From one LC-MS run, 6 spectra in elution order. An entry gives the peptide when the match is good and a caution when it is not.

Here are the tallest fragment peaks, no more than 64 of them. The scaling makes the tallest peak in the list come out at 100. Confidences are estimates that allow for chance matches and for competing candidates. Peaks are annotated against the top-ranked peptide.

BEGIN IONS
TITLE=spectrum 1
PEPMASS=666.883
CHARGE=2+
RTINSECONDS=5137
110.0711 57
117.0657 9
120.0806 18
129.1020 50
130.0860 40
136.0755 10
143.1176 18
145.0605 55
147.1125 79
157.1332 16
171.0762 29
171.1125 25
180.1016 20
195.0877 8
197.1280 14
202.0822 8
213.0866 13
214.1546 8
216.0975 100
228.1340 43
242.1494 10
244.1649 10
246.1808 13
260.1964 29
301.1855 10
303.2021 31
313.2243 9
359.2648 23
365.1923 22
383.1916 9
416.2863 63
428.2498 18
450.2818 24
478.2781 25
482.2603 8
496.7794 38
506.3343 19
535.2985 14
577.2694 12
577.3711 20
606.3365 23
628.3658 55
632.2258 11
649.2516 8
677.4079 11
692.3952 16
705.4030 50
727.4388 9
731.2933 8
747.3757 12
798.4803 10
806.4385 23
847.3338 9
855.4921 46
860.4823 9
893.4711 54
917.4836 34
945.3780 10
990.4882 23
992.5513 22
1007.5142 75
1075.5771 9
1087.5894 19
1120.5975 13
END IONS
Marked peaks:
mz,ion
110.0711,immonium H
129.1020,y1-H2O
130.0860,y1-NH3
143.1176,a2
147.1125,y1
171.1125,b2
195.0877,internal HG
197.1280,internal VP
213.0866,internal PD
228.1340,b3
246.1808,y2
303.2021,y3
365.1923,internal GLHG
383.1916,internal AVPD
416.2863,y4
428.2498,y9++
450.2818,a5
478.2781,b5
482.2603,internal PDIGV
496.7794,y10++
535.2985,b6
606.3365,b7
628.3658,y6
677.4079,a8
705.4030,b8
727.4388,y7
855.4921,y9
917.4836,b10
992.5513,y10
1087.5894,b12
Top hit: GLGLHGAVPDIGVK 0.99

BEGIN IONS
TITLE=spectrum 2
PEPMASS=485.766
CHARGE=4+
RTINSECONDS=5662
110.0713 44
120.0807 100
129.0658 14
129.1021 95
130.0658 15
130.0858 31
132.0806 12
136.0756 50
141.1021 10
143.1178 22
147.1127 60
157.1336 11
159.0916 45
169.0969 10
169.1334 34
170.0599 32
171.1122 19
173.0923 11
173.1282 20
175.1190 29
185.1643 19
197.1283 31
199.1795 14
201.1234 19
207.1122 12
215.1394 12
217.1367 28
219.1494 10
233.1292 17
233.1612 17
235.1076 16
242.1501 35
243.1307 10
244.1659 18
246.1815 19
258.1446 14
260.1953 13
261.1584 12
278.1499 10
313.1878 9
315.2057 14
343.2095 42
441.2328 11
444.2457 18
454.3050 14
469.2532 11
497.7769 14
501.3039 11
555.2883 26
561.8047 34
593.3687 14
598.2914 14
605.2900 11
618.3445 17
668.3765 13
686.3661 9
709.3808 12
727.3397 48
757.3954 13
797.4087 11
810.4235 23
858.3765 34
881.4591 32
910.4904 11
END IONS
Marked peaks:
mz,ion
110.0713,immonium H
120.0807,immonium F
129.1021,y1-H2O
130.0858,y1-NH3
147.1127,y1
233.1612,a2
242.1501,internal LGA
261.1584,b2
313.1878,internal GALA
441.2328,y8++
497.7769,y9++
561.8047,y11++
605.2900,b5
618.3445,y12++
810.4235,y7
881.4591,y8
Top hit: IFEQSVLGALAADRPHSK selected as M+1 0.90

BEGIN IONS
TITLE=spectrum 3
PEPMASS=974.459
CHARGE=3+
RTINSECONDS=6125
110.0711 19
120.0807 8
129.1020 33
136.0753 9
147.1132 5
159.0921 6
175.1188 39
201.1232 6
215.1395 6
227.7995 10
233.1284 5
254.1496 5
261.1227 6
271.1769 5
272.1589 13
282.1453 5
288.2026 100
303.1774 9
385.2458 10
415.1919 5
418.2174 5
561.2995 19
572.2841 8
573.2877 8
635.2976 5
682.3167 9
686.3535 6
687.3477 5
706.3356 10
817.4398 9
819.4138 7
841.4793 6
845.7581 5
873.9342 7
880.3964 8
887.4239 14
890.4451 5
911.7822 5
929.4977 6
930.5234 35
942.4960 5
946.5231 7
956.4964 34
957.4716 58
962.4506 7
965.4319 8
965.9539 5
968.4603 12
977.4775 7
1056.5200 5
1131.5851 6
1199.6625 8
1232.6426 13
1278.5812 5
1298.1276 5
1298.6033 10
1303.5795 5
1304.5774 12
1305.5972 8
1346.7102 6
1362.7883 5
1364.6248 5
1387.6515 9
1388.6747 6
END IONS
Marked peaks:
mz,ion
159.0921,immonium W
175.1188,y1
573.2877,y10-H2O++
635.2976,y5
706.3356,y6
819.4138,y7
887.4239,b9
890.4451,y8
968.4603,p-NH3+++
977.4775,y9
1278.5812,y11
1364.6248,b27-H2O++
1388.6747,y26++
Top hit: SGARGELTDPTGSGLDQDWSAIAATQC(cam)R selected as M+1 0.90

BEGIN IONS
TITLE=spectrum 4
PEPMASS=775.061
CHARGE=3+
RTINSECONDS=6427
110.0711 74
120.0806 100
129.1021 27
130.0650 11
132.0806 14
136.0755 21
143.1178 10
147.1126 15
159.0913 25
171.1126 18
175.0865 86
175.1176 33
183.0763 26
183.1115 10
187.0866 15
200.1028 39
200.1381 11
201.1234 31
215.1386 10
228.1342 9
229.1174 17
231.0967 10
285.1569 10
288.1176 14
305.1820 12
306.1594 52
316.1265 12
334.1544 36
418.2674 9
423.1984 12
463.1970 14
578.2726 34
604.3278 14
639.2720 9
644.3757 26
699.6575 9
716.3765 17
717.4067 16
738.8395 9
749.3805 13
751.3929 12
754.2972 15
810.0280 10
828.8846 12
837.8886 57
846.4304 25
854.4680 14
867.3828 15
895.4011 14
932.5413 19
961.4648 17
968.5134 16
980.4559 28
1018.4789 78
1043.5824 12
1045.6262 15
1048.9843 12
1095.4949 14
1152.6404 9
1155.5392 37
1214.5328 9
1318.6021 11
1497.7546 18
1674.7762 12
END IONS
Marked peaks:
mz,ion
120.0806,immonium F
143.1178,a2
171.1126,b2
175.1176,y1
751.3929,y13++
1043.5824,y9
Top hit: LGTEC(cam)FLAQMQAQKGELLER selected as M+1 0.40; or other 0.60

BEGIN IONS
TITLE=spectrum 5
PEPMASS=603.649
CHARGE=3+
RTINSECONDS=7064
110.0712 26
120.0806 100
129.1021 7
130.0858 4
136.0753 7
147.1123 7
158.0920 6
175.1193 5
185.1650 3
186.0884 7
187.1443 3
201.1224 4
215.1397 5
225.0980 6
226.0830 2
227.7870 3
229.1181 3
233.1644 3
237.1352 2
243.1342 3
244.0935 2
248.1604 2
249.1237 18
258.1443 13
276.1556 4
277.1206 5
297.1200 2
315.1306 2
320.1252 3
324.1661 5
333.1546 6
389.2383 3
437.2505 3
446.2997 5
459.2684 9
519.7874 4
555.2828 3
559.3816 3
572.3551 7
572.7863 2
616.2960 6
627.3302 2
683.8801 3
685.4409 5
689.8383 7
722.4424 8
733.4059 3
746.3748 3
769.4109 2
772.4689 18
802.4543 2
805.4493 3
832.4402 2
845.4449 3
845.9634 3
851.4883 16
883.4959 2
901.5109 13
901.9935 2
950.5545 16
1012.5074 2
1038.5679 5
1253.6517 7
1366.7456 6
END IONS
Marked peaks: -
Top hit: unassigned

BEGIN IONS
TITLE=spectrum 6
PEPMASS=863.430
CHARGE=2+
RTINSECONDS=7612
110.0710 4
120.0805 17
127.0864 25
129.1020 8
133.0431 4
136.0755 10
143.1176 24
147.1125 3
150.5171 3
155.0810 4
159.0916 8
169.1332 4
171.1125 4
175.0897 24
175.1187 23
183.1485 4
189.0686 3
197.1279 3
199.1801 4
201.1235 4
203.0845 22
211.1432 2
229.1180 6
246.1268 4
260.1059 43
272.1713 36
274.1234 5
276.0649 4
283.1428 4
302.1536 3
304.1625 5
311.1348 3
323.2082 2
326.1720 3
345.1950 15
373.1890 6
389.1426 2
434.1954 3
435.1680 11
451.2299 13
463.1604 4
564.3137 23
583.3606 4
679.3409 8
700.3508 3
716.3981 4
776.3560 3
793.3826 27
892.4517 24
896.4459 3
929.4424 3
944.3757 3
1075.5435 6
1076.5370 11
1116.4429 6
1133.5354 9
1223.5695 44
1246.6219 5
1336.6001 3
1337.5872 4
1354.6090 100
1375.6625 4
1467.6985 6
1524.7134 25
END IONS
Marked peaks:
mz,ion
120.0805,immonium F
127.0864,a2
155.0810,b2
159.0916,immonium W
175.1187,y1
929.4424,y8
1133.5354,y10
1246.6219,y11
1375.6625,y12
Top hit: PGPVELGFAEEAPAWR 0.70; or other 0.30

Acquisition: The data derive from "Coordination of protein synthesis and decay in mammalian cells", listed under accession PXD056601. The sample was prepared from Mus musculus. Proteolysis was carried out with trypsin. The instrument in this experiment was Orbitrap Exploris 480; ions were fragmented by HCD.